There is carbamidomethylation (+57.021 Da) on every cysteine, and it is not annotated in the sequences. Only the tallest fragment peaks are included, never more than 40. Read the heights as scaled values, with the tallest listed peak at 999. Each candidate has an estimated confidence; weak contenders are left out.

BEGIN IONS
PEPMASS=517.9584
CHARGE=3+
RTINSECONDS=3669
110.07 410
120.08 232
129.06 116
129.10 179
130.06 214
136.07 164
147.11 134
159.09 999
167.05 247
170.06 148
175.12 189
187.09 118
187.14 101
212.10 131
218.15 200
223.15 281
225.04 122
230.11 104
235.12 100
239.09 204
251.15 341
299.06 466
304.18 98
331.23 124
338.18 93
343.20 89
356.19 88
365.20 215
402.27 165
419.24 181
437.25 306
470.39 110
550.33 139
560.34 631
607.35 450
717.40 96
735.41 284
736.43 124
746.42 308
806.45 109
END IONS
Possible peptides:
* HISVIGAGAWGTALAK	very high, 99%
Molecular formula: C71H114N20O19; Protein match: Glycerol-3-phosphate dehydrogenase [NAD(P)+] (gpsA, A0A0K2G7I1); Observed mass: 1550.853 Da
Fragment matches: 147.11: y1; 218.15: y2; 331.23: y3; 402.27: y4; 560.34: y6; 746.42: y7; 251.15: b2; 338.18: b3; 437.25: b4; 550.33: b5; 607.35: b6; 304.18: b6++; 735.41: b8; 806.45: b9; 129.10: y1-H2O; 365.20: y7-NH3++; 419.24: b4-H2O; 717.40: b8-H2O; 223.15: a2; 129.06: internal GA; 212.10: internal GTA-H2O; 230.11: internal GTA; 343.20: internal GTAL; 110.07: imm. H; 159.09: imm. W

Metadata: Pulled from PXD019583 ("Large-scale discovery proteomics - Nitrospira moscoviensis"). This sample is of Nitrospira moscoviensis origin. The sample: run type: fraction series; strain: M-1; genome: NZ_CP011801.1; material: cells; medium: NOB mineral salts medium with nitrite; setting: membrane bioreactor, steady state; extract: soluble protein fraction, high pH reversed-phase fractionated; fraction: high pH fraction 8. Protease used: trypsin. Run on Q Exactive.